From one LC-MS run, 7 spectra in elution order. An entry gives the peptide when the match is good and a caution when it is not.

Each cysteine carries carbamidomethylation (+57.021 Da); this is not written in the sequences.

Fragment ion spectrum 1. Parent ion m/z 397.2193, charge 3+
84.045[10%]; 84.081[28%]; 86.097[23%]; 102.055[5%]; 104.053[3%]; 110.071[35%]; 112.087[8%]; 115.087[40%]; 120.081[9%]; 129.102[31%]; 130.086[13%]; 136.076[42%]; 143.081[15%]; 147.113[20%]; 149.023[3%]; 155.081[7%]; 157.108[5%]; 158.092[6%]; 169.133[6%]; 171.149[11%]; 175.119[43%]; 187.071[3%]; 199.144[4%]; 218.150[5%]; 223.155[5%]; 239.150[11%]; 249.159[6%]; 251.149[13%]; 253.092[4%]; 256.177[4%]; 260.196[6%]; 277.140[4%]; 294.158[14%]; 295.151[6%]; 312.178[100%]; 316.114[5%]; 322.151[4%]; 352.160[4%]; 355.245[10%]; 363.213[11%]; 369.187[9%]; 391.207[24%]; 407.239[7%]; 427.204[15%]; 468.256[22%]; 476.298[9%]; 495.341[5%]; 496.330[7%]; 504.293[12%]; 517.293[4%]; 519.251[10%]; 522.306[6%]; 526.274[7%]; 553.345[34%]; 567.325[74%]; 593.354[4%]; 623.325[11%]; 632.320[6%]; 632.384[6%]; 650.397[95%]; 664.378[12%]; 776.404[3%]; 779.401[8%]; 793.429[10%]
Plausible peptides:
  VVRPDPVDHR, 99%
Mass error: -0.2 ppm; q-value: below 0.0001; Source protein: Glycine amidinotransferase (A0A3Q0KNU0)
Ion assignments: Imm-H at 110.071, Imm-R-17 at 112.087, y1-18 at 157.108, y1-17 at 158.092, a2 at 171.149, y1 at 175.119, b2 at 199.144, y2-17 at 295.151, y2 at 312.178, VDH internal at 352.160, b3 at 355.245, RPD internal at 369.187, y3 at 427.204, VRPD internal at 468.256, y4 at 526.274, b5 at 567.325, y5 at 623.325, b6 at 664.378

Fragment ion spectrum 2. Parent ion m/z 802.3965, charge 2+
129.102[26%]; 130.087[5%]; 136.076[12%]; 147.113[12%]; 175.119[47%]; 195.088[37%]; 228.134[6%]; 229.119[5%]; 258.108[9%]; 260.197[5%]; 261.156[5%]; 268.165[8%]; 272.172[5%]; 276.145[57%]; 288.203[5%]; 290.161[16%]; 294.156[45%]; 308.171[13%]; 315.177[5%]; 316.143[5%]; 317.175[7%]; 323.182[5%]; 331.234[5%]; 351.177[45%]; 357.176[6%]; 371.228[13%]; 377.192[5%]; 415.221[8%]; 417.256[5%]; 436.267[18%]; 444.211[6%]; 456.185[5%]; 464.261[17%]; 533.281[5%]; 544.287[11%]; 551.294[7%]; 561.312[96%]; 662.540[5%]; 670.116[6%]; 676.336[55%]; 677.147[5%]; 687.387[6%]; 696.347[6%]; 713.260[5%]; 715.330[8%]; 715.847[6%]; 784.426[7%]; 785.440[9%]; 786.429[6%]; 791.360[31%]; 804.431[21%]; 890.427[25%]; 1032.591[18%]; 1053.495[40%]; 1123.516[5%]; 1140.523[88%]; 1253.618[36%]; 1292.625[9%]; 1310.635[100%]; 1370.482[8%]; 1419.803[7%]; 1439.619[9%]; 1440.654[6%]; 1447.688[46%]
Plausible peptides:
  GVHGLSYVDDGSGGKR, 99%
Mass error: +2.1 ppm; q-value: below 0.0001
Ion assignments: a2 at 129.102, Imm-Y at 136.076, y1 at 175.119, HG internal at 195.088, b3-18 at 276.145, b3 at 294.156, HGL internal at 308.171, a4 at 323.182, b4 at 351.177, y4 at 417.256, a5 at 436.267, b5 at 464.261, b6-18 at 533.281, y6-17 at 544.287, b6 at 551.294, y6 at 561.312, y7 at 676.336, b7-18 at 696.347, b15(2+) at 715.330, y8 at 791.360, y9 at 890.427, y10 at 1053.495, y11 at 1140.523, y12 at 1253.618, y13-18 at 1292.625, y13 at 1310.635, y14 at 1447.688

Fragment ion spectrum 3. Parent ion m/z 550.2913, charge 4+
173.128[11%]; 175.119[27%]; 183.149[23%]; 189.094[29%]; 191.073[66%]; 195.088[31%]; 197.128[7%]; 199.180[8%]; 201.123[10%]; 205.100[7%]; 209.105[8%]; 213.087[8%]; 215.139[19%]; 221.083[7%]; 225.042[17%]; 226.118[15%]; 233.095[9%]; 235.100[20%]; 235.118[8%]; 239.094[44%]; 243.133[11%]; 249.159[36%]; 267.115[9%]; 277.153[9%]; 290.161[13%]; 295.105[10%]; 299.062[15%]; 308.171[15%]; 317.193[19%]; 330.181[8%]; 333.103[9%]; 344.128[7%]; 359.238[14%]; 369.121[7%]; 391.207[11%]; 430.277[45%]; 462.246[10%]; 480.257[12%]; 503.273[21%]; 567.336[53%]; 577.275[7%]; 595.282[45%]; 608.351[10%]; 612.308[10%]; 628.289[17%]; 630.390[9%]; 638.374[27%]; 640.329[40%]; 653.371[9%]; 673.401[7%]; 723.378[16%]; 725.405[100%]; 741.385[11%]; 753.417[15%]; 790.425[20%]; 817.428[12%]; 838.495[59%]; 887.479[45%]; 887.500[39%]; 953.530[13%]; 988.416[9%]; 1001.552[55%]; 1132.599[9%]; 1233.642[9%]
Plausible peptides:
  HGITADKIETMYLSAHAAIR, 99%
Mass error: +2.1 ppm; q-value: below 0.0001; Source protein: Large ribosomal subunit protein uL18 (A0A5K4FC15)
Ion assignments: LS-28 internal at 173.128, y1 at 175.119, b2 at 195.088, IT-18 internal at 197.128, LS internal at 201.123, TM-28 internal at 205.100, AH internal at 209.105, IT internal at 215.139, TM internal at 233.095, IE internal at 243.133, YL-28 internal at 249.159, YL internal at 277.153, b3-18 at 290.161, b3 at 308.171, y3 at 359.238, b4-18 at 391.207, y4 at 430.277, b5-18 at 462.246, b5 at 480.257, y5 at 567.336, b6-18 at 577.275, b6 at 595.282, y6 at 638.374, b7 at 723.378, y7 at 725.405, y8 at 838.495, y9 at 1001.552, y10 at 1132.599, y11 at 1233.642

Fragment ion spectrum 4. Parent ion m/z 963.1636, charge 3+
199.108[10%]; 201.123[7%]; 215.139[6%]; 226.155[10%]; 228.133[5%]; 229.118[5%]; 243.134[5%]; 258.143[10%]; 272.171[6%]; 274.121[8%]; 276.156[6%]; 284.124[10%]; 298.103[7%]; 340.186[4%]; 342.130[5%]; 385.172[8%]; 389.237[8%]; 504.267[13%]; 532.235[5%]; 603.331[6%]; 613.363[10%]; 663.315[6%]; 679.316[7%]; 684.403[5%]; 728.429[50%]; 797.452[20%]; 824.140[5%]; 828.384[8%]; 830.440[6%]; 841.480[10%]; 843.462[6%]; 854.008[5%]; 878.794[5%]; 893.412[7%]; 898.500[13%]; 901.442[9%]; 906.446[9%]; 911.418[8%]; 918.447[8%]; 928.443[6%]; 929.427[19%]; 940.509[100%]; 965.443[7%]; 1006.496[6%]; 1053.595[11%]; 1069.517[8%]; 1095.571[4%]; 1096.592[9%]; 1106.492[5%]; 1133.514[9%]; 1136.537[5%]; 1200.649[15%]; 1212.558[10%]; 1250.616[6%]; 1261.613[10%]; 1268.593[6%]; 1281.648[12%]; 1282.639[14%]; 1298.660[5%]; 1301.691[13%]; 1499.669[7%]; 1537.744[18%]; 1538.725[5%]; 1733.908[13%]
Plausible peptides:
  KPYCAAHTPKPTSFTFIPDTPELLR, 90%
Mass error: -1.7 ppm; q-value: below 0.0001
Ion assignments: b2 at 226.155, PEL internal at 340.186, y6 at 728.429, b7 at 828.384, y7 at 843.462, b8-18 at 911.418, b8 at 929.427, y8 at 940.509, y9 at 1053.595, y10 at 1200.649, y15 at 1733.908

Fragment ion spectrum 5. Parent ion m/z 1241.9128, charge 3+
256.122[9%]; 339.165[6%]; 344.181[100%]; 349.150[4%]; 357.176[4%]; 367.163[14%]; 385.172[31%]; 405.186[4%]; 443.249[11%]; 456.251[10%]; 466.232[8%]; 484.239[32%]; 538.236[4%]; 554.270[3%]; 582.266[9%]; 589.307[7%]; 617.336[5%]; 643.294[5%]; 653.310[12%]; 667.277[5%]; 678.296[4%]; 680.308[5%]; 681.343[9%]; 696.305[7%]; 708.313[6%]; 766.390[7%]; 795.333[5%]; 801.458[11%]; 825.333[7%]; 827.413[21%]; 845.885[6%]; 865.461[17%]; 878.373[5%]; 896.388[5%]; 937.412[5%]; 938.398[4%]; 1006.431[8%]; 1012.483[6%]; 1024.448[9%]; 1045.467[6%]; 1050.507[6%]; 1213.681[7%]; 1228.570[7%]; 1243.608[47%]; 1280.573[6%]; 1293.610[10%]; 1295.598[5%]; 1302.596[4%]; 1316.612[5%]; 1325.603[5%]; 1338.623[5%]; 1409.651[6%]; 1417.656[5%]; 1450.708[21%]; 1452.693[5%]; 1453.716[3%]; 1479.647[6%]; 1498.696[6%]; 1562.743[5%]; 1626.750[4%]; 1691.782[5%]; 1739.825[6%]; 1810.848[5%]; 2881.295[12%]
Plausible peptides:
  IAPSHM(ox)LVM(ox)TDEGFQIAGAAEGGGHSAASAPGTEVPVE, 60%
Ion assignments: y3 at 344.181, PGTE internal at 385.172, y4 at 443.249, PGTEV internal at 484.239, PSHM(ox)L internal at 582.266, b6-64 at 589.307, b6 at 653.310, PSHM(ox)LV internal at 681.343, b7 at 766.390, b8-64 at 801.458, y8 at 827.413, b8 at 865.461, b9 at 1012.483, b11 at 1228.570, b12-64 at 1293.610, b27-18(2+) at 1325.603

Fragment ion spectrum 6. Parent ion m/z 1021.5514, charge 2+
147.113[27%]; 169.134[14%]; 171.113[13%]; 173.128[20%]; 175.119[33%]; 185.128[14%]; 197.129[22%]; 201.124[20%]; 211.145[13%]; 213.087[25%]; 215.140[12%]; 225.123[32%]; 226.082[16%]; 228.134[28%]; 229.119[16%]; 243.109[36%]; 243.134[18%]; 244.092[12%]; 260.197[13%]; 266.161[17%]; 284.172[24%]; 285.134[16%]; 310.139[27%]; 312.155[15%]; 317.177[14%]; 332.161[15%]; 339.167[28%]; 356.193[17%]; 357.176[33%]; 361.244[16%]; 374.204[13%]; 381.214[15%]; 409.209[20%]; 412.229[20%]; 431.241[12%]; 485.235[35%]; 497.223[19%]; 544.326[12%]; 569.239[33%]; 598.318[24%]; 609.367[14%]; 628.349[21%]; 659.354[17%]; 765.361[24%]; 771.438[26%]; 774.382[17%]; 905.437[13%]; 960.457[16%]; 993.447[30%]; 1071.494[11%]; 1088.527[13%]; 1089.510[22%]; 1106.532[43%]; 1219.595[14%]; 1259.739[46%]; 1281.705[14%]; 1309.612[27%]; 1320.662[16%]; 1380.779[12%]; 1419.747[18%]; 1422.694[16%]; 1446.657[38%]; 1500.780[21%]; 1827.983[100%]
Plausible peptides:
  ITPPDVCPVNNLLTFTIK, 90%
Mass error: -1.7 ppm; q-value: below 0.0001
Ion assignments: y1 at 147.113, b2-18 at 197.129, b2 at 215.140, y2 at 260.197, PPD internal at 310.139, PDV internal at 312.155, y3 at 361.244, PPDV internal at 409.209, PPDVC internal at 569.239, y5 at 609.367, b7-18 at 765.361, y11 at 1259.739, b12 at 1320.662, y16 at 1827.983

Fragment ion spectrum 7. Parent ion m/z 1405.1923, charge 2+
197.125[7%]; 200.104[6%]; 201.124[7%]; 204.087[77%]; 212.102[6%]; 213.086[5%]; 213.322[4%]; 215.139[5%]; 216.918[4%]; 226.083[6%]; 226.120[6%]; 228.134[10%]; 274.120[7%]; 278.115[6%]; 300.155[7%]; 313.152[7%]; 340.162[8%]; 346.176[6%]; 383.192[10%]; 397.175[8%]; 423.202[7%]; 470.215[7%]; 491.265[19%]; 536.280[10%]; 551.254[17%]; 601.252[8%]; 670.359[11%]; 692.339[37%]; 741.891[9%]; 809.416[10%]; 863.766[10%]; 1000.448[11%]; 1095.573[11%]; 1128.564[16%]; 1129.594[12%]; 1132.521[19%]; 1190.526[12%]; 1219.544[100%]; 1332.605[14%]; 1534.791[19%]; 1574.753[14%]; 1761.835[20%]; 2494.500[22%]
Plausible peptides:
  GAQTTLYTVLSDNLISGGYYSNCALK, 60%
Ion assignments: GGY internal at 278.115, b4-18 at 340.162, y4 at 491.265, y6 at 692.339, y8-18 at 1000.448, y10 at 1132.521, y11 at 1219.544, y12 at 1332.605, y16 at 1761.835

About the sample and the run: Sample species: Schistosoma mansoni. Conditions of this sample: material: male head; time: adult, 45 days after mouse infection; sex: male. Peptides were generated by digestion with trypsin.